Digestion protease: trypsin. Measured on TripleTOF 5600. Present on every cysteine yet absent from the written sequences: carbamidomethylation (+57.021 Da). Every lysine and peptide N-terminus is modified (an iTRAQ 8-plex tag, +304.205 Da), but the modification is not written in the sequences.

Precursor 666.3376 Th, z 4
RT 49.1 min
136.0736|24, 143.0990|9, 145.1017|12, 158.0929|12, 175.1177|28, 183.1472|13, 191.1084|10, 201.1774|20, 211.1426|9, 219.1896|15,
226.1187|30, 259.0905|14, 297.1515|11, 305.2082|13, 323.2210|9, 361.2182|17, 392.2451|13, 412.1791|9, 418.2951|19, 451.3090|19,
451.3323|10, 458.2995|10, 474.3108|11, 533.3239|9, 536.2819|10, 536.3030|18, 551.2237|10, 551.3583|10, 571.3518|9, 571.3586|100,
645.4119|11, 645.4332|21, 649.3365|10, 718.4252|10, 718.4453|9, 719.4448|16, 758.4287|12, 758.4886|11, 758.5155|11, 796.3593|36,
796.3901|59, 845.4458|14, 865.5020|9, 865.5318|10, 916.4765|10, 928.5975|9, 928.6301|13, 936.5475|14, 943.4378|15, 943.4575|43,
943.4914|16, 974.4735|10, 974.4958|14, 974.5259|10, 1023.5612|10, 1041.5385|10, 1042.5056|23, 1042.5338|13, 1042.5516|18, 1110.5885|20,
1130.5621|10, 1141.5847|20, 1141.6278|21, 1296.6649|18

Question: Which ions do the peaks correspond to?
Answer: y(1)+ at 175.12, y(3)+ at 361.22, y(4)+ at 474.31, y(5)+ at 571.36, y(6)+ at 718.43, y(7)+ at 865.50, y(8)+ at 936.55, y(9)+ at 1023.56, y(10)+ at 1110.59, y(12)+ at 1296.66, b(1)+ at 392.25, b(3)+ at 536.30, b(5)+ at 796.39, b(6)+ at 943.46, b(7)+ at 1042.51, b(8)+ at 1141.58, y(1)-NH3+ at 158.09, b(4)-H2O+ at 649.34, internal-PI at 211.14, internal-PQ at 226.12

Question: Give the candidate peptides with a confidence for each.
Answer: SGSMEFVVPQADSSAFFPISVR
Probability correct: 0.99
Other possibilities: n/a

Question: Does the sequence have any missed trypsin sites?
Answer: No site was missed.

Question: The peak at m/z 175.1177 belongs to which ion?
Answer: At m/z 175.1177: y(1)+, corresponding to the last residue (R), charge 1+.